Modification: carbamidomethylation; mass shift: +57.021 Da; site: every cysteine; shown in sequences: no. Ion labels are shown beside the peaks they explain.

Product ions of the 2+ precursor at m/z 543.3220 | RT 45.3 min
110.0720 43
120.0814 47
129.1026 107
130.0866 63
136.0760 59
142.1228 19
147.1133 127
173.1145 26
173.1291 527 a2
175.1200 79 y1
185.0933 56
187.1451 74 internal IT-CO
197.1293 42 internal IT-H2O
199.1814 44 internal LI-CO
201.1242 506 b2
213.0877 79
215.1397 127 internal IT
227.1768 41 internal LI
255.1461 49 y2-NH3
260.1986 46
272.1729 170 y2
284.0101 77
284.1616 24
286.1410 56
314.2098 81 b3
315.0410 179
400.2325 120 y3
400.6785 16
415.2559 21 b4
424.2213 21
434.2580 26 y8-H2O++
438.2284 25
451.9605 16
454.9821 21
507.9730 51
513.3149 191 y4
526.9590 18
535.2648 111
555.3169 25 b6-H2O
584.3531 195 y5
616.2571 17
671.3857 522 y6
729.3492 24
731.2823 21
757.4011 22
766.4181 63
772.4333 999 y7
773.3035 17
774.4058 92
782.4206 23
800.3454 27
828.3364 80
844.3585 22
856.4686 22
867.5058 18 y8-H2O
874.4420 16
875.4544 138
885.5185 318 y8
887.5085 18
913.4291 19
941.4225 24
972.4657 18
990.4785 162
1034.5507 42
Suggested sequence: SLITSALQPR (confidence 99%)
Formula: C47H84N14O15
Share of listed intensity explained: 66%
Cleavages seen: 8 of 9
Protein match: Protein FAM13A (FAM13A, O94988)
Order not shown by the fragments: S1-L2

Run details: Sample from Homo sapiens. Tandem mass spectra were obtained by HCD.